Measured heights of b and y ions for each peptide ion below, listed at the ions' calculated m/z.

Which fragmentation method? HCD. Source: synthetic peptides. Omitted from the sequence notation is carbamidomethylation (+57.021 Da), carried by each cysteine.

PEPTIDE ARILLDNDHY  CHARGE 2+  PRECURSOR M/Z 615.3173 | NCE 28
{182.081, 4.9} (y1+), {228.146, 5.1} (b2+), {319.140, 32.2} (y2+), {341.230, 2.3} (b3+), {434.167, 4.5} (y3+), {454.314, 6.6} (b4+), {456.251, 2.9} (b8++), {524.780, 85.6} (b9++),
{548.210, 20.0} (y4+), {567.398, 10.2} (b5+), {663.237, 8.6} (y5+), {682.425, 36.3} (b6+), {776.321, 7.2} (y6+), {796.468, 8.8} (b7+), {889.405, 5.9} (y7+), {911.495, 100.0} (b8+),
{1002.489, 6.7} (y8+), {1048.553, 5.7} (b9+)

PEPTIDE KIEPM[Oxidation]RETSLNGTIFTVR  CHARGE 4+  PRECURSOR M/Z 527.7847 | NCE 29
{175.119, 11.8} (y1+), {242.186, 2.6} (b2+), {261.655, 10.1} (y4++), {274.187, 5.3} (y2+), {318.197, 4.8} (y5++), {368.721, 1.2} (y6++), {371.229, 3.8} (b3+), {375.235, 27.9} (y3+),
{386.213, 1.0} (b6++), {458.234, 1.9} (b12+++), {491.917, 2.7} (b13+++), {501.258, 3.9} (b8++), {522.303, 100.0} (y4+), {544.774, 10.2} (b9++), {601.316, 19.8} (b10++), {635.388, 25.8} (y5+),
{658.337, 7.7} (b11++), {686.848, 16.4} (b12++), {736.435, 2.6} (y6+), {737.372, 20.7} (b13++), {793.457, 3.1} (y7+), {793.914, 4.1} (b14++)

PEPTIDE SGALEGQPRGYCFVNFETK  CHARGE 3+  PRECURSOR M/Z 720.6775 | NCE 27
{145.061, 17.3} (b2+), {147.113, 2.4} (y1+), {216.098, 48.0} (b3+), {248.160, 10.2} (y2+), {329.182, 10.4} (b4+), {377.203, 2.3} (y3+), {458.225, 8.3} (b5+), {515.246, 0.7} (b6+),
{522.745, 0.4} (y8++), {524.271, 2.8} (y4+), {638.314, 5.7} (y5+), {638.791, 0.4} (b12++), {643.305, 2.8} (b7+), {710.838, 0.8} (y11++), {712.325, 1.2} (b13++), {737.383, 2.8} (y6+),
{759.364, 38.6} (y12++), {761.859, 0.5} (b14++), {823.393, 7.3} (y13++), {851.904, 100.0} (y14++), {884.451, 3.2} (y7+), {916.425, 93.7} (y15++), {972.967, 38.8} (y16++), {1008.486, 7.4} (y17++),
{1036.997, 2.7} (y18++), {1044.482, 2.0} (y8+), {1116.543, 0.5} (b11+), {1264.567, 0.8} (y10+)